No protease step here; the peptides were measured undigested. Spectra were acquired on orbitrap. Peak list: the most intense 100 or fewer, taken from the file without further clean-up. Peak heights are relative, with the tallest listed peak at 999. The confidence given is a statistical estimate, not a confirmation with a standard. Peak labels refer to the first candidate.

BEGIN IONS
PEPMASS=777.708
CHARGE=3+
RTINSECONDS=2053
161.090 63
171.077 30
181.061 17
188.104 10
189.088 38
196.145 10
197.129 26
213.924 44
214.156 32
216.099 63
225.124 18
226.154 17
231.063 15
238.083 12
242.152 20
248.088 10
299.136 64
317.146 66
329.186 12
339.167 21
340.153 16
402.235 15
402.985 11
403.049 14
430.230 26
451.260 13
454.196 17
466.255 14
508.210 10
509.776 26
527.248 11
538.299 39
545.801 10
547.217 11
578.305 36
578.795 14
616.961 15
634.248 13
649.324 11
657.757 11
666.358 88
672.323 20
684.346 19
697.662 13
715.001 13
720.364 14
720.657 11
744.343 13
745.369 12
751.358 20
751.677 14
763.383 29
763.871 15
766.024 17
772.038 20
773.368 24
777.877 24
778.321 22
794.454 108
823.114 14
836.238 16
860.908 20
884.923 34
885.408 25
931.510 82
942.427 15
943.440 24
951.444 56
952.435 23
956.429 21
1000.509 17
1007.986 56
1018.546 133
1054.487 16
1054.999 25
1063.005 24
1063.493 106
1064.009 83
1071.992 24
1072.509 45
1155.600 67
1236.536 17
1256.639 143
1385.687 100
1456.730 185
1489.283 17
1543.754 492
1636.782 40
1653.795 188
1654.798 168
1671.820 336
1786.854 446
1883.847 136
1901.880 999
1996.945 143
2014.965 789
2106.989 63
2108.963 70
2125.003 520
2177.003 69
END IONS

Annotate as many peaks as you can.
mz,ion
451.26,y3 +RLY
538.30,y4 +S
666.36,y5 +Q
794.45,y6 +K
931.51,y7 +H
466.26,y7++
1018.55,y8 +S
509.78,y8++
1155.60,y9 +H
578.31,y9++
1256.64,y10 +T
1385.69,y11 +E
1456.73,y12 +A
1543.75,y13 +S
1671.82,y14 +Q
1786.85,y15 +D
1901.88,y16 +D
951.44,y16++
2014.97,y17 +L
1007.99,y17++
672.32,y17+++
189.09,b2 +TS
317.15,b3 +Q
430.23,b4 +L
649.32,y5-NH3
684.35,y11-H2O++
720.36,y12-NH3++
763.38,y13-H2O++
763.87,y13-NH3++
1653.80,y14-H2O
884.92,y15-H2O++
885.41,y15-NH3++
1883.85,y16-H2O
942.43,y16-H2O++
1996.95,y17-H2O
2125.00,y18-H2O
1063.01,y18-H2O++
1063.49,y18-NH3++
171.08,b2-H2O
299.14,b3-H2O
527.25,b5-H2O
161.09,a2
402.24,a4
772.04,p-NH3+++
188.10,int(SQ-CO)
214.16,int(QL-CO)
216.10,int(SQ)
231.06,int(DD)
242.15,int(QL)
1654.80,y14-H2O M+1

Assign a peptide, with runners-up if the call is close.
{"TSQLDDQSAETHSHKQSRLY": "secure, 99%"}